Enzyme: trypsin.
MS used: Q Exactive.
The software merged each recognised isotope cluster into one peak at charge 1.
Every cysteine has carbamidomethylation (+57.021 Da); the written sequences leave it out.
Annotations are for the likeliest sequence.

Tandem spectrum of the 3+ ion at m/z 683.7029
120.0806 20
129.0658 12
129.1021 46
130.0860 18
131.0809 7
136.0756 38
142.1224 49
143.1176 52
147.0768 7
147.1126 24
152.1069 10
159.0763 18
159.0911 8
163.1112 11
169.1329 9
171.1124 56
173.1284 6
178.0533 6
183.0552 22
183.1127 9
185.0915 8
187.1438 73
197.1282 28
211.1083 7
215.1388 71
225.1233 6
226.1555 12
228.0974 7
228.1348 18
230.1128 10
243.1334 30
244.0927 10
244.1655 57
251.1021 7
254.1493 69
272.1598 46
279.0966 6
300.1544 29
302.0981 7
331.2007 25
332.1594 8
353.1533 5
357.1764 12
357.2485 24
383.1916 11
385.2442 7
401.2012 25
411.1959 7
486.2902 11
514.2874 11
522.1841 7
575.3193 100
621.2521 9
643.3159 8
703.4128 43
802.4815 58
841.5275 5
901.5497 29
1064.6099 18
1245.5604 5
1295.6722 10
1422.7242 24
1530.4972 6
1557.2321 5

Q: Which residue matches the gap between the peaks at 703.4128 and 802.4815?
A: The observed gap, 99.0687, agrees with the residue mass of valine (V), 99.0684.

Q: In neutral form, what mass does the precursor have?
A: Result 2048.087 Da; calc: (m/z − 1.00728) × 3.

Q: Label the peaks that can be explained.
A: {"147.11": "y1+", "244.17": "y2+", "331.20": "y3+", "575.32": "y5+", "703.41": "y6+", "802.48": "y7+", "901.55": "y8+", "1064.61": "y9+", "1422.72": "y13+", "215.14": "b2+", "272.16": "b3+", "385.24": "b4+", "514.29": "b5+", "129.10": "y1-H2O+", "130.09": "y1-NH3+", "226.16": "y2-H2O+", "197.13": "b2-H2O+", "254.15": "b3-H2O+", "187.14": "a2+", "357.25": "a4+", "486.29": "a5+", "129.07": "int(GA)", "131.08": "int(TG-CO)", "143.12": "int(GL-CO)", "159.08": "int(TG)", "171.11": "int(GL)", "185.09": "int(SP)", "225.12": "int(LE-H2O)", "243.13": "int(LE)", "244.09": "int(GAD)", "251.10": "int(DY-CO)", "279.10": "int(DY)", "300.15": "int(GLE)", "302.10": "int(ADD)", "332.16": "int(PFS)", "357.18": "int(LGAD)", "401.20": "int(TGLE)", "120.08": "imm(F)", "136.08": "imm(Y)"}

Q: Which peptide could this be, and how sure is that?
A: ITGLELGADDYVVKPFSPK
Match confidence: 99%

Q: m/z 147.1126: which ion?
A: The peak at m/z 147.1126 comes from y1+, that is, the last residue (K), charge 1+.

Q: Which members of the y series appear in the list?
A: y1, y2, y3, y5, y6, y7, y8, y9 and y13.

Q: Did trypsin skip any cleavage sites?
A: It has none.